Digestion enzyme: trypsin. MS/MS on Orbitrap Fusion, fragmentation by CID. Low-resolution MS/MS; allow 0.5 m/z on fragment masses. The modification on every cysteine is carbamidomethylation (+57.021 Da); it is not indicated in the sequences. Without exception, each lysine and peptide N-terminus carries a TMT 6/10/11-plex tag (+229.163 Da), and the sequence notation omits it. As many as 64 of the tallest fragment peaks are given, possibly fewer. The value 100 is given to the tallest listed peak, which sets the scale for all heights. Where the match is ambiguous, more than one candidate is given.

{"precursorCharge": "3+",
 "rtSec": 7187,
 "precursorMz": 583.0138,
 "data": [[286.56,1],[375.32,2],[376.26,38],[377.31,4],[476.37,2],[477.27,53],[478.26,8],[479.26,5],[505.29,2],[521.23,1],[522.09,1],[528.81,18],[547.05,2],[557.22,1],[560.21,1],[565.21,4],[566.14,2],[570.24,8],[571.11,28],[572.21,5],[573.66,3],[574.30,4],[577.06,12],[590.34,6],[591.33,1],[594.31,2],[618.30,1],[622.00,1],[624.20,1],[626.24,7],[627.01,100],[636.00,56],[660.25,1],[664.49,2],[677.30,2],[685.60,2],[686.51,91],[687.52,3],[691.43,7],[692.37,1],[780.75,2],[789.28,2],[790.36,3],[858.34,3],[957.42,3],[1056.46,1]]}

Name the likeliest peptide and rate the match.
EEAVAEVVTITK (near certain, 99%)

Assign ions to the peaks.
y1 (376.26); y2 (477.27); y3 (590.34); y4 (691.43); y5 (790.36); b6 (858.34); b7 (957.42); b8++ (528.81); b10++ (636.00); b11++ (686.51); b9-H2O++ (570.24); b10-H2O++ (627.01); prec-H2O+++ (577.06); y1 M+1 (377.31); y2 M+1 (478.26); y3 M+1 (591.33); y4 M+1 (692.37)

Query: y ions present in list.
y1, y2, y3, y4 and y5.